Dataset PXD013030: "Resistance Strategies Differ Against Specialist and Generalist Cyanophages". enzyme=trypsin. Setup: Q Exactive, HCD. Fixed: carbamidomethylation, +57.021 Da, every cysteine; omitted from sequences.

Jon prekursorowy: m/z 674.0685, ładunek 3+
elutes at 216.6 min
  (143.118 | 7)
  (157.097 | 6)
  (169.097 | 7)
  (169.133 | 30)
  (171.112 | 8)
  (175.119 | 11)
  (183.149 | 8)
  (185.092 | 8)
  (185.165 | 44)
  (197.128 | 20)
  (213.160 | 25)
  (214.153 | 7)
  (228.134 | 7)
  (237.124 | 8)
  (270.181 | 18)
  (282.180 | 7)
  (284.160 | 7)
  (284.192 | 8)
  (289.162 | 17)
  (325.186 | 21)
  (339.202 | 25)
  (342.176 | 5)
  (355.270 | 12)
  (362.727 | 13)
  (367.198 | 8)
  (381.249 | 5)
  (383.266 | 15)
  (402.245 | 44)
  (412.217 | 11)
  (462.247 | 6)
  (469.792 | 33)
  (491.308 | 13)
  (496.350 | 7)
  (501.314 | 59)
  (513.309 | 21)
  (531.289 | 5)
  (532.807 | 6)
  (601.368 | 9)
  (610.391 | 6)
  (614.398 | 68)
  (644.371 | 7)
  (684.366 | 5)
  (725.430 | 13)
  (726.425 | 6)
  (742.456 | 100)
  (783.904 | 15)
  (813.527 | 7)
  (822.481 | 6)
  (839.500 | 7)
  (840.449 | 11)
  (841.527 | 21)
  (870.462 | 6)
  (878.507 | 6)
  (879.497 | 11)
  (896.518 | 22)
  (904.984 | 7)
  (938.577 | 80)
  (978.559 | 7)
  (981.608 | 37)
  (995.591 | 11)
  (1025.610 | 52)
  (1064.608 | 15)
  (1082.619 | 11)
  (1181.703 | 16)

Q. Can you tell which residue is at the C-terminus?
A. That is arginine (R).

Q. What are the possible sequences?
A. VIGLLNTQGVSPVQLVLNR
Match confidence: confident

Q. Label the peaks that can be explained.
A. y6 (742.456), y8 (938.577), y5 (614.398), y4 (501.314), y9 (1025.610), y3 (402.245), a2 (185.165), y8++ (469.792), internal PV-CO (169.133), b2 (213.160), b9 (896.518), internal PVQ (325.186), y9++ (513.309), y7 (841.527), internal PV (197.128), b3 (270.181), y2 (289.162), y11 (1181.703), b4 (383.266), b11-H2O (1064.608), y6-NH3 (725.430), a4 (355.270), b10 (995.591), b9-NH3 (879.497), internal SPVQ (412.217), y1 (175.119), b11 (1082.619), internal SP (185.092), internal IG (171.112), b8 (839.500), internal LN (228.134), b5 (496.350), b10-NH3 (978.559), internal IG-CO (143.118), internal VSP (284.160), internal GV (157.097), b9-H2O (878.507), b6 (610.391)

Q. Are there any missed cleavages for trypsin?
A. No site was missed.

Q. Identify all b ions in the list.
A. b2, b3, b4, b5, b6, b8, b9, b10 and b11.